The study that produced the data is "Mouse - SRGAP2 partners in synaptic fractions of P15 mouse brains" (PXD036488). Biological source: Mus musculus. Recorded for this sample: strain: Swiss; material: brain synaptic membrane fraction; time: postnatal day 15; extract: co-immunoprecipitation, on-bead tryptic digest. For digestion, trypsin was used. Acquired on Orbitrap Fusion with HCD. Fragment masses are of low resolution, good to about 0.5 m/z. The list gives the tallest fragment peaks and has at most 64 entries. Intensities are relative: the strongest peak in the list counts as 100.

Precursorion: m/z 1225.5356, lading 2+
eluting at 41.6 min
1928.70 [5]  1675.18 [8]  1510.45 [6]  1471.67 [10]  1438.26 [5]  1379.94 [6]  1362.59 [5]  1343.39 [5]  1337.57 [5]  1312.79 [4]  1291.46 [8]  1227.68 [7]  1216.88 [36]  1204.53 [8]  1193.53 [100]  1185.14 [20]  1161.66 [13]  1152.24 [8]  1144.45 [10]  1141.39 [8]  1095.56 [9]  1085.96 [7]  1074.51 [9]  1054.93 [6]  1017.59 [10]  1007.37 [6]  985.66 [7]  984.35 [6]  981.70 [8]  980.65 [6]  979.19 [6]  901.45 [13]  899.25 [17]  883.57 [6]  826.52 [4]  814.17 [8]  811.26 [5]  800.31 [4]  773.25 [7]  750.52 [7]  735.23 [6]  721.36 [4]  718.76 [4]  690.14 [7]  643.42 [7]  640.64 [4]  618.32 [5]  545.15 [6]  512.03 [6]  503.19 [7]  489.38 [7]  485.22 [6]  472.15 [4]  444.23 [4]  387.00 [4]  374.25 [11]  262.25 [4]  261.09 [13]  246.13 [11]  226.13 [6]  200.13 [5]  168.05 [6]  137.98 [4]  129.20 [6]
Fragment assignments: 261.09 y2, 503.19 y4, 618.32 y5, 1471.67 y11, 981.70 y15^2, 246.13 b2, 489.38 b4, 735.23 b6, 979.19 b8, 1095.56 b17^2, 129.20 y1-H2O, 485.22 y4-H2O, 1291.46 y10-NH3, 472.15 b4-NH3, 374.25 y3 or b3, 1216.88 parent-H2O^2
Peptide call: NMQDM(+15.99)VEDYRNKYEDEINK
ID confidence: 99%
Mods: oxidation on M5
Elemental formula: C101H156N28O39S2
Calculated mass: 2449.0526 Da
Share of listed intensity explained: 26%
Protein match: Keratin, type II cytoskeletal 1 (KRT1, P04264)
Location: 258-276
Order not shown by the fragments: N1-M2, Q3-D4, M5-V6, E7-D8, Y9-E14, E16-I17, N18-K19